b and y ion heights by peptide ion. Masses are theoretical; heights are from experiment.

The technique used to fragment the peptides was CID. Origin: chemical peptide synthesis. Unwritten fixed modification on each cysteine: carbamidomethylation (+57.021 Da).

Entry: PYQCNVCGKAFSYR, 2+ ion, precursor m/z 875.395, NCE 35
261.123 (0.042)(b2) 338.182 (0.069)(y2) 389.182 (0.137)(b3) 425.214 (0.190)(y3) 494.737 (0.009)(y8++)
544.271 (0.051)(y9++) 549.213 (0.076)(b4) 554.239 (0.023)(b9++) 572.283 (0.386)(y4) 589.758 (0.014)(b10++)
601.293 (0.043)(y10++) 643.320 (0.754)(y5) 663.255 (0.101)(b5) 663.292 (0.101)(b11++) 681.308 (0.123)(y11++)
706.808 (0.026)(b12++) 745.337 (0.534)(y12++) 762.324 (0.339)(b6) 771.415 (0.157)(y6) 788.340 (0.056)(b13++)
826.869 (0.732)(y13++) 828.436 (0.501)(y7) 922.355 (0.088)(b7) 979.376 (0.022)(b8) 988.467 (1.000)(y8)
1087.535 (0.291)(y9) 1107.471 (0.256)(b9) 1178.508 (0.178)(b10) 1201.578 (0.354)(y10) 1325.577 (0.166)(b11)
1361.609 (0.565)(y11) 1412.609 (0.040)(b12) 1489.667 (0.111)(y12) 1575.672 (0.076)(b13) 1652.731 (0.016)(y13)

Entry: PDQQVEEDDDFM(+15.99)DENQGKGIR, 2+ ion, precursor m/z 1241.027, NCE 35
345.224 (0.005)(y3) 469.204 (0.120)(b4) 473.319 (0.032)(y4) 530.341 (0.121)(y5) 568.273 (0.154)(b5)
582.277 (0.004)(y10++) 655.812 (0.008)(y11++) 658.399 (0.078)(y6) 697.315 (0.120)(b6) 713.325 (0.024)(y12++)
770.838 (0.024)(y13++) 772.442 (0.282)(y7) 826.358 (0.136)(b7) 828.352 (0.012)(y14++) 892.873 (0.008)(y15++)
901.485 (1.000)(y8) 941.385 (0.404)(b8) 957.395 (0.025)(y16++) 1016.512 (0.247)(y9) 1056.412 (0.481)(b9)
1068.919 (0.002)(b18++) 1070.958 (0.018)(y18++) 1097.429 (0.005)(b19++) 1163.547 (0.117)(y10) 1171.439 (0.505)(b10)
1192.501 (0.074)(y20++) 1310.616 (0.641)(y11) 1318.507 (0.047)(b11) 1425.643 (0.562)(y12) 1465.542 (0.029)(b12)
1540.670 (0.460)(y13) 1580.569 (0.334)(b13) 1655.697 (0.180)(y14) 1709.612 (0.054)(b14) 1784.739 (0.130)(y15)
1823.655 (0.025)(b15) 1913.782 (0.166)(y16) 1951.713 (0.025)(b16)

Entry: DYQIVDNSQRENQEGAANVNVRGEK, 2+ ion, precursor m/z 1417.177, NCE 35
407.156 (0.004)(b3) 489.278 (0.004)(y4) 520.240 (0.005)(b4) 588.346 (0.011)(y5) 619.309 (0.005)(b5)
622.323 (0.001)(y12++) 686.352 (0.003)(y13++) 702.389 (0.010)(y6) 734.336 (0.001)(b6) 743.374 (0.001)(y14++)
795.861 (0.002)(b13++) 801.458 (0.011)(y7) 807.895 (0.001)(y15++) 848.378 (0.002)(b7) 860.382 (0.003)(b14++)
885.946 (0.017)(y16++) 888.893 (0.001)(b15++) 915.501 (0.013)(y8) 924.411 (0.002)(b16++) 935.411 (0.004)(b8)
949.975 (0.010)(y17++) 986.538 (0.534)(y9) 993.491 (0.022)(y18++) 1016.951 (0.002)(b18++) 1050.512 (1.000)(y19++)
1057.575 (0.016)(y10) 1063.469 (0.003)(b9) 1108.026 (0.020)(y20++) 1114.596 (0.205)(y11) 1123.507 (0.003)(b20++)
1157.560 (0.011)(y21++) 1173.041 (0.004)(b21++) 1214.102 (0.016)(y22++) 1219.570 (0.019)(b10) 1243.639 (0.026)(y12)
1251.092 (0.069)(b22++) 1278.131 (0.021)(y23++) 1279.603 (0.028)(b23++) 1348.613 (0.050)(b11) 1359.663 (0.485)(y24++)
1371.698 (0.017)(y13) 1462.656 (0.024)(b12) 1485.740 (0.058)(y14) 1590.714 (0.016)(b13) 1614.783 (0.023)(y15)
1719.757 (0.122)(b14) 1770.884 (0.003)(y16) 1776.778 (0.007)(b15) 1847.815 (0.011)(b16) 1898.943 (0.001)(y17)
1918.853 (0.012)(b17) 1985.975 (0.001)(y18)